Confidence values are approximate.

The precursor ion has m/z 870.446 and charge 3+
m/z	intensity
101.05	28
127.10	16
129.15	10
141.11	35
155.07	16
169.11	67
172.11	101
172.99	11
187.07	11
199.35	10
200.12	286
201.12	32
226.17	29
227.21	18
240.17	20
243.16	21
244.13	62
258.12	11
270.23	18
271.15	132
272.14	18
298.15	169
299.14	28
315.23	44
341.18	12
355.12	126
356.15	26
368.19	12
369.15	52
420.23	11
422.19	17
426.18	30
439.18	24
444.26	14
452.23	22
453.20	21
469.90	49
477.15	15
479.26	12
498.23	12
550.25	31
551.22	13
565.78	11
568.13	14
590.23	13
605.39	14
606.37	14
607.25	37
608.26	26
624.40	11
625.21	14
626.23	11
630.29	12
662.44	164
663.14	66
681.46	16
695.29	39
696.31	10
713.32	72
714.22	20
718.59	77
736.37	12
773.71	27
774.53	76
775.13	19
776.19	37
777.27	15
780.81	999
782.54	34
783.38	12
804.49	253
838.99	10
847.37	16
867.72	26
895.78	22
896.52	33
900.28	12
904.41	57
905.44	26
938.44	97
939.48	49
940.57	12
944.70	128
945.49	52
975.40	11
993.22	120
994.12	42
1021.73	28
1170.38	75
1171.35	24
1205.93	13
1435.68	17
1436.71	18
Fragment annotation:
y2 +PK: 244.13
y3 +A: 315.23
y7: 713.32
y9 +PK: 938.44
y9^2: 469.90
y15^2: 782.54
y17^2 +GI: 867.72
y19^2 +PG: 944.70
y20^2 +P: 993.22
y20^3: 662.44
y21^2 +G: 1021.73
y24^2 +PAE: 1170.38
y24^3: 780.81
y25^3 +A: 804.49
b2 +[Carbamidomethyl]-AA: 200.12
b3 +A: 271.15
b5 +PA: 439.18
y2-18: 226.17
y3-17: 298.15
y4-18: 426.18
y7-18: 695.29
b6-18: 550.25
b7-18: 607.25
a1: 101.05
a2: 172.11
a3: 243.16
b6-18 iso1: 551.22
y7-18 iso1: 696.31
y7 iso1: 714.22
y9 iso1: 939.48
Match: [Carbamidomethyl]-AAAPAEGPPGGIQPEAAEPKPTAEAPK (75%)

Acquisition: The digestion used trypsin. Fragmentation technique: HCD. Fragment masses are of low resolution, good to about 0.5 m/z.